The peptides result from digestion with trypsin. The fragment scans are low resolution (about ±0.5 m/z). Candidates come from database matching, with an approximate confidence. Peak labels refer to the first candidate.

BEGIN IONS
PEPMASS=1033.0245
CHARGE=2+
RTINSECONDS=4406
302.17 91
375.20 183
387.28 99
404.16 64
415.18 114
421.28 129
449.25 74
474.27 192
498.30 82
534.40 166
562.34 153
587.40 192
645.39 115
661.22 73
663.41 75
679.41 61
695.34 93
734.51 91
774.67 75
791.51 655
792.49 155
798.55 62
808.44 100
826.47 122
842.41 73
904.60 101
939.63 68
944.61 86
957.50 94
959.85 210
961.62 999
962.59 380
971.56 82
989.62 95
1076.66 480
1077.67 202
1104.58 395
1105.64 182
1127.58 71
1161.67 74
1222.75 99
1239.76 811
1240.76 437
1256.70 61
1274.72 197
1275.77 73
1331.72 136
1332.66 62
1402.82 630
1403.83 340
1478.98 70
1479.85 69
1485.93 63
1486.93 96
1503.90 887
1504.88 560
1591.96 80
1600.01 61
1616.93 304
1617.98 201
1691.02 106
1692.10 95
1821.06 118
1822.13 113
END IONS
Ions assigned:
| m/z | ion |
|---|---|
| 375.20 | y3+ +NNK |
| 474.27 | y4+ +V |
| 587.40 | y5+ +L |
| 734.51 | y6+ +F |
| 791.51 | y7+ +G |
| 904.60 | y8+ +I |
| 961.62 | y9+ +G |
| 1076.66 | y10+ +D |
| 1239.76 | y11+ +Y |
| 1402.82 | y12+ +Y |
| 1503.90 | y13+ +T |
| 1616.93 | y14+ +I |
| 1821.06 | y16+ +GF |
| 959.85 | y17++ +P |
| 302.17 | b3+ +FPG |
| 449.25 | b4+ +F |
| 562.34 | b5+ +I |
| 663.41 | b6+ +T |
| 826.47 | b7+ +Y |
| 989.62 | b8+ +Y |
| 1104.58 | b9+ +D |
| 1161.67 | b10+ +G |
| 1274.72 | b11+ +I |
| 1331.72 | b12+ +G |
| 1591.96 | b14+ +FL |
| 1691.02 | b15+ +V |
| 944.61 | y9-NH3+ |
| 1222.75 | y11-NH3+ |
| 1485.93 | y13-H2O+ |
| 1600.01 | y14-NH3+ |
| 645.39 | b6-H2O+ |
| 808.44 | b7-H2O+ |
| 971.56 | b8-H2O+ |
| 1256.70 | b11-H2O+ |
| 421.28 | a4+ |
| 534.40 | a5+ |
| 798.55 | a7+ |
| 792.49 | y7+ iso1 |
| 962.59 | y9+ iso1 |
| 1077.67 | y10+ iso1 |
| 1105.64 | b9+ iso1 |
| 1240.76 | y11+ iso1 |
| 1275.77 | b11+ iso1 |
| 1332.66 | b12+ iso1 |
| 1403.83 | y12+ iso1 |
| 1504.88 | y13+ iso1 |
| 1617.98 | y14+ iso1 |
| 1692.10 | b15+ iso1 |
| 1822.13 | y16+ iso1 |
Peptide call: FPGFITYYDGIGFLVNNK
Assignment confidence: near certain
Modified residues: none | Theoretical neutral mass: 2064.0357 Da | Intensity explained: 90% | Backbone bonds with an ion: 15 of 17 | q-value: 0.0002 | Neutral mass: 2064.034 Da | Order not fixed by the main ion series: N16-K18